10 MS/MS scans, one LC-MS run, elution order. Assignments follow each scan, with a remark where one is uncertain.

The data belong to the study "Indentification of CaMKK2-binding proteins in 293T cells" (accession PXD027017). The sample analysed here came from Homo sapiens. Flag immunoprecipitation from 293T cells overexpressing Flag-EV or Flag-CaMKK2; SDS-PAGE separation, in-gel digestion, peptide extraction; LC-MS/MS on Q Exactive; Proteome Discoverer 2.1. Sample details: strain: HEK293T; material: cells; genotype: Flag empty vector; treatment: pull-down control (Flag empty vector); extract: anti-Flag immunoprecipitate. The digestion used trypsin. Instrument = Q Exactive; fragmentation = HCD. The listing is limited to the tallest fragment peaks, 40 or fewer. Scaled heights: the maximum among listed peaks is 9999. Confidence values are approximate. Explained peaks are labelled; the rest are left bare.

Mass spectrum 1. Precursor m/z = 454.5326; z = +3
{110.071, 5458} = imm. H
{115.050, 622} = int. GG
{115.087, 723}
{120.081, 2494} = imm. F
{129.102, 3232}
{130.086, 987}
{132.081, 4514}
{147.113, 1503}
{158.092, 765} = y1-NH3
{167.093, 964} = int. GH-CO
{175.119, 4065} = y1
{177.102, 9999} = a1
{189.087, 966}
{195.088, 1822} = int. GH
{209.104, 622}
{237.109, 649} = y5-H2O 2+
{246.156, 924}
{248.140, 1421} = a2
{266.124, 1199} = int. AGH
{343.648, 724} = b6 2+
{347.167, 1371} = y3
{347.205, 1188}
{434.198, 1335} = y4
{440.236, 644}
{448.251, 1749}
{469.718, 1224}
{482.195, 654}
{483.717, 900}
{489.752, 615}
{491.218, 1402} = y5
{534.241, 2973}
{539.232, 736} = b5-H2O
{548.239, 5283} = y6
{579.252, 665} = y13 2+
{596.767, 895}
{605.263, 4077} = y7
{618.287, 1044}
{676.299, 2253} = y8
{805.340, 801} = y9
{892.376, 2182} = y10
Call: (cam)-FAGHSEAGGGSGDR
Probability correct: 85%
Measured neutral mass: 1360.576 Da

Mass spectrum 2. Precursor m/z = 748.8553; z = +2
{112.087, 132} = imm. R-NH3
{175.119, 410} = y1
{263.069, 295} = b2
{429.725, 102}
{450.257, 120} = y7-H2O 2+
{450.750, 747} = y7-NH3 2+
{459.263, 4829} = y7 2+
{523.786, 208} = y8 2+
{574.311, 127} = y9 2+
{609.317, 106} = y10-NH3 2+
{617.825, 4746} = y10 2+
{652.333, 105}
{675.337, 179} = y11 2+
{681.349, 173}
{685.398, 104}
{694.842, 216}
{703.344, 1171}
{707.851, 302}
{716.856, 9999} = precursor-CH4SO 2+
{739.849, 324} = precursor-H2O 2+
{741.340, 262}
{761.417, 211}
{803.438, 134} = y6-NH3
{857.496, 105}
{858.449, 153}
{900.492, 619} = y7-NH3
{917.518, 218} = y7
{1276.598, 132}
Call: M(ox)DSTEPPYSQK(me3)R
Probability correct: 85%
Measured neutral mass: 1495.696 Da

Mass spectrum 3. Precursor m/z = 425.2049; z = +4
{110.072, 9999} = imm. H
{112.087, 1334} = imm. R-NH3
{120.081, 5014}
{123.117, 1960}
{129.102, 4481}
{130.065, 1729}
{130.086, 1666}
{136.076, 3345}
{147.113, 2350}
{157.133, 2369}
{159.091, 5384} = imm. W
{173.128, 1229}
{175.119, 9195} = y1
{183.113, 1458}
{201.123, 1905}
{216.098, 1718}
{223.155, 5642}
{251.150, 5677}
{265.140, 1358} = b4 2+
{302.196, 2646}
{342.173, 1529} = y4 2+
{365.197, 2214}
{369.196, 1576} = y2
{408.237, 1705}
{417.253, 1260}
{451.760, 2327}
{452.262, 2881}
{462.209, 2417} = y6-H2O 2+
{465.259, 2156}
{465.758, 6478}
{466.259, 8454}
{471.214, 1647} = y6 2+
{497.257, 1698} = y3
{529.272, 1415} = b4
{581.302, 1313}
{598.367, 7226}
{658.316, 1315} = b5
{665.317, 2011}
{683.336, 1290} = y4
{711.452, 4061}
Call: RKEDEVEEWQH(cam)R
Probability correct: 90%
Measured neutral mass: 1696.790 Da

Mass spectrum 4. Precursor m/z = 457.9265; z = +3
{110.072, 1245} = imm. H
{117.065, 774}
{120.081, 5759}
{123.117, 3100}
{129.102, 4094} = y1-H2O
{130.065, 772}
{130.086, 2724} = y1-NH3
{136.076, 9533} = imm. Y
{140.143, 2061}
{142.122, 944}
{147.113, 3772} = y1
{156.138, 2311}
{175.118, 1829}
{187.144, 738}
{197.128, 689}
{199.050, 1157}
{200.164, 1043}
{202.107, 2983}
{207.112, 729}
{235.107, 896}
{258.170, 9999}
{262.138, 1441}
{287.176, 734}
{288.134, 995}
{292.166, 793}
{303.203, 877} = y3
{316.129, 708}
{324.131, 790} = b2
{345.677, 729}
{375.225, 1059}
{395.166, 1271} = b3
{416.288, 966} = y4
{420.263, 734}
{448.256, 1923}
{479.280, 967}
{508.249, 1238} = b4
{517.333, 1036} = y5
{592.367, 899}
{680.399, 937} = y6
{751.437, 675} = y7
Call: (cam)-EHALLAYTLGVK
Probability correct: 55%
Other contenders: EH(cam)ALLAYTLGVK 15%; E(cam)HALLAYTLGVK 5%
Measured neutral mass: 1370.758 Da

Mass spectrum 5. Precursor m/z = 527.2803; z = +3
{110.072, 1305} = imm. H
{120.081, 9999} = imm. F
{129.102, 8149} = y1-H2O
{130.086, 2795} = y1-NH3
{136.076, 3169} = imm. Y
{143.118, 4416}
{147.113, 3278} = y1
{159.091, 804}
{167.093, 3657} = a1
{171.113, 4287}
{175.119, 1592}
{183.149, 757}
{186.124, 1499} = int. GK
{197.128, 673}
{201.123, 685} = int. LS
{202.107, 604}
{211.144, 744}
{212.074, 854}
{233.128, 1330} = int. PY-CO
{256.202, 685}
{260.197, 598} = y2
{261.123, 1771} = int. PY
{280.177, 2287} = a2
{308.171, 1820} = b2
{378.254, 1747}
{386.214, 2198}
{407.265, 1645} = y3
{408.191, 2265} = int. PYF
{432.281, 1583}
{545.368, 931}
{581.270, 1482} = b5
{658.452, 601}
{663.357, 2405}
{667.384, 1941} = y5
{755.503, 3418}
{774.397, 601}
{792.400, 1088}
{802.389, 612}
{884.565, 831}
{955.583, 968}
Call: H(cam)LSGEFGKPYFIK
Probability correct: 45%
Other contenders: (cam)-HLSGEFGKPYFIK 30%
Measured neutral mass: 1578.819 Da

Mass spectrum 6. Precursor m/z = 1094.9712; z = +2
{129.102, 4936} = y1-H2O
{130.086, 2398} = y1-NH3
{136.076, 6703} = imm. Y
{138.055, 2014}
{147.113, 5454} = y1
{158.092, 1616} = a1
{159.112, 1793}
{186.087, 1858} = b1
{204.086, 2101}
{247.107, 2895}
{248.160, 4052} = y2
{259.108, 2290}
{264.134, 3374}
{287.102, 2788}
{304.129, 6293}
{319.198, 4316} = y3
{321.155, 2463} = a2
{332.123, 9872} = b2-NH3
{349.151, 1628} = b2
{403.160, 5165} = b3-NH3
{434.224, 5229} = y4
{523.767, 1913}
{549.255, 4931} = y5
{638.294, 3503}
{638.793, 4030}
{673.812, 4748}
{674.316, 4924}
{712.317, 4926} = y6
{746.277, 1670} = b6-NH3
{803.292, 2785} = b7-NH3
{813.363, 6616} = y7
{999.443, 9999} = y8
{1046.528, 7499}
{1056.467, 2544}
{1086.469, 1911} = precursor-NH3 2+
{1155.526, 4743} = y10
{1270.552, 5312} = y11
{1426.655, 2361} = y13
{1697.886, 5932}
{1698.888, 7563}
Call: (cam)-QYANDNGVDGVWTYDDATK
Probability correct: 35%
Measured neutral mass: 2187.928 Da

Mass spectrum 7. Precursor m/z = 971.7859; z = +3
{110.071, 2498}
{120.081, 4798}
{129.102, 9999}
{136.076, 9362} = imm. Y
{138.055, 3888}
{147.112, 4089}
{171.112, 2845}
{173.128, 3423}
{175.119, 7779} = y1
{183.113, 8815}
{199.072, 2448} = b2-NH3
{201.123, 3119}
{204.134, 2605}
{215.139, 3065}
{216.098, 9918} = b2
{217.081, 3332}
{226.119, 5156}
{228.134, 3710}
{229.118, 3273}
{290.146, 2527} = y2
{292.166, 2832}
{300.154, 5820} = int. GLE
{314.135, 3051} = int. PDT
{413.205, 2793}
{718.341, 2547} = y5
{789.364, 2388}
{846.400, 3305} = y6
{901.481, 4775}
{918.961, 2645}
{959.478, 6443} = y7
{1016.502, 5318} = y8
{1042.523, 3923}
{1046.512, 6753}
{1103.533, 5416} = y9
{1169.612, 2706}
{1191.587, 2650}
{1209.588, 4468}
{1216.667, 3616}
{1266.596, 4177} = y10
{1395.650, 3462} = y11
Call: SQSEYKPDTPQSGLEYSGIQE(cam)LEDR
Probability correct: 20%
Other contenders: SQSEYKPDTPQSGLEYSGIQELE(cam)DR 20%
Measured neutral mass: 2912.336 Da

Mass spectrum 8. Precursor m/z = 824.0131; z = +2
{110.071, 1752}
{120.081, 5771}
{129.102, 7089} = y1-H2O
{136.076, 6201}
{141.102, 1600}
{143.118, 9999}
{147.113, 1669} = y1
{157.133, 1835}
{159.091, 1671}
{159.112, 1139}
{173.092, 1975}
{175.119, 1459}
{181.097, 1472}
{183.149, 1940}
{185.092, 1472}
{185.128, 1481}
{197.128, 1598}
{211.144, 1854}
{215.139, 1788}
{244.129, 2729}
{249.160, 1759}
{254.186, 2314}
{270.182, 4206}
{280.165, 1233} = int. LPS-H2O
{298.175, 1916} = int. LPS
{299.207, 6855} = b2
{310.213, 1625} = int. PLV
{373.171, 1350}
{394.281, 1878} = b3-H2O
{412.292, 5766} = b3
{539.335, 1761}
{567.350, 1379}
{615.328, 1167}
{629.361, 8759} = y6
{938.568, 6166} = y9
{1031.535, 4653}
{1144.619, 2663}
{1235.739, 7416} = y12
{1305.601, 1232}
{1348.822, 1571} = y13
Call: LK(cam)LPSIPLVPVSAQK
Probability correct: 20%
Other contenders: (cam)-LKLPSIPLVPVSAQK 15%
Measured neutral mass: 1646.012 Da

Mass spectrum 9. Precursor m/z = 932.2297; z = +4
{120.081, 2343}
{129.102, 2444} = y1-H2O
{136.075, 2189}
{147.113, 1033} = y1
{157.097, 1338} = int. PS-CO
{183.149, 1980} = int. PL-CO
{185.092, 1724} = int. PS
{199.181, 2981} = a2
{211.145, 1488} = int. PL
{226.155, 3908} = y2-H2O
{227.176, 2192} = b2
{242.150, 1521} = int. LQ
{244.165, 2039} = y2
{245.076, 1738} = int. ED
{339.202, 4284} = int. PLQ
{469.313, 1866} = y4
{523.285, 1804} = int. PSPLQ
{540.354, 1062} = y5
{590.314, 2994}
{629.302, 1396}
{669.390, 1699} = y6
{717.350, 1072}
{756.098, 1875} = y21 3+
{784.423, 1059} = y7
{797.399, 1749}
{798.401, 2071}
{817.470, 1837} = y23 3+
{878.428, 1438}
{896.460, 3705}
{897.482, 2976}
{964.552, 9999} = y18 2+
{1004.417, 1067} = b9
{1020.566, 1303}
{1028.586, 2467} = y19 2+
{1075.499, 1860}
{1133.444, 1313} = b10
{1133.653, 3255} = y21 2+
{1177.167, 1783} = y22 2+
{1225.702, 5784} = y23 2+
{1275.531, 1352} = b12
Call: LLEDSDSEDEAAPSPLQPALRPNPTAILDEAPKPK with an M+1 precursor
Probability correct: 90%
Measured neutral mass: 3724.890 Da (M+1 peak)

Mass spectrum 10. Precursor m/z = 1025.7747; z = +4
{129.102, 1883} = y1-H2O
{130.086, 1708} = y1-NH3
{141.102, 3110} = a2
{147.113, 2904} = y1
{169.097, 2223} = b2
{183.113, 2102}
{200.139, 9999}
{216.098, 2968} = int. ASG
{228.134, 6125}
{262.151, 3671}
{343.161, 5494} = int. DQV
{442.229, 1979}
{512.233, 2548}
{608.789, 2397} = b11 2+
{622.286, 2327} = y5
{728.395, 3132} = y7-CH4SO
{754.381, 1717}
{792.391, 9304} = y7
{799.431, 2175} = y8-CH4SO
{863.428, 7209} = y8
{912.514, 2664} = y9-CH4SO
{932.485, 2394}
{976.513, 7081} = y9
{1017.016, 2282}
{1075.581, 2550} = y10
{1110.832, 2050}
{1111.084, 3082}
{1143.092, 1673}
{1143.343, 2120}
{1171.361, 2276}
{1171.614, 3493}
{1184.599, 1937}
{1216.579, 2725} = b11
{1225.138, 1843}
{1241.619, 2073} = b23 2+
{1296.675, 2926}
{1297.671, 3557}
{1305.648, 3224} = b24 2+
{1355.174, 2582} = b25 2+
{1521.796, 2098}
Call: APPPH(cam)QSTQSQPLASGSFLHQLDQVTSQVLAGLM(ox)EAQK
Probability correct: 30%
Measured neutral mass: 4099.070 Da